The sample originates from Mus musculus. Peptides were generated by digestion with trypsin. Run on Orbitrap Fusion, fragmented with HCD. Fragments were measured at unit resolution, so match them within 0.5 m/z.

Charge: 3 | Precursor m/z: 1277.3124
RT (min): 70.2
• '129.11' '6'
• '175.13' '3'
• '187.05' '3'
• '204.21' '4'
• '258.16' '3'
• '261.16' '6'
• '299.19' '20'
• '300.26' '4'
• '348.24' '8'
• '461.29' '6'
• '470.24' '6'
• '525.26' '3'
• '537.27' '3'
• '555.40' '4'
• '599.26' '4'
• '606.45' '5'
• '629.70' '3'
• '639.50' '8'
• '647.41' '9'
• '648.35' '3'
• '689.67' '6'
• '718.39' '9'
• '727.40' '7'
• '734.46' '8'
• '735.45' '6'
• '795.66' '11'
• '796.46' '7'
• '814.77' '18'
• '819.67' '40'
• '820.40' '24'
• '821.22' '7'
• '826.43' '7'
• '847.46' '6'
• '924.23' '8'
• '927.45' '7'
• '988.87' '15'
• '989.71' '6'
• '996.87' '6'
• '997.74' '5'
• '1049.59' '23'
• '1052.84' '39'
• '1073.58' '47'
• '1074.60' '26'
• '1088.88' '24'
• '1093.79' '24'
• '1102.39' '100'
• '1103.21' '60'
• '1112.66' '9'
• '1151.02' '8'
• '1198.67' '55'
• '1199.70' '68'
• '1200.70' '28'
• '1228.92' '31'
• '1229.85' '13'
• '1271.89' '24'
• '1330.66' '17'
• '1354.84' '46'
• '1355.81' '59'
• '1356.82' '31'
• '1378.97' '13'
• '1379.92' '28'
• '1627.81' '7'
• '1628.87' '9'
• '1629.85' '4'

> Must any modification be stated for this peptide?
Negative.

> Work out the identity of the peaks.
y2 (204.21); y3 (261.16); y4 (348.24); y5 (461.29); y7 (647.41); y8 (718.39); y9 (847.46); y11 (1073.58); y11²⁺ (537.27); y14 (1330.66); y17 (1627.81); y17²⁺ (814.77); b3 (299.19); b6 (606.45); b7 (734.46); b9 (1049.59); b9²⁺ (525.26); b12²⁺ (689.67); b14²⁺ (795.66); b16²⁺ (924.23); b17²⁺ (988.87); b18²⁺ (1052.84); b19²⁺ (1102.39); b20²⁺ (1151.02); b25²⁺ (1378.97); b35³⁺ (1228.92); y1-H2O (129.11); y2-NH3 (187.05); y7 M+1 (648.35); y11 M+1 (1074.60); y17 M+1 (1628.87)

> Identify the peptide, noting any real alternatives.
AARPPLQWEKVTPDQEEQVPSISGLPEEAGELSGGK - 0.99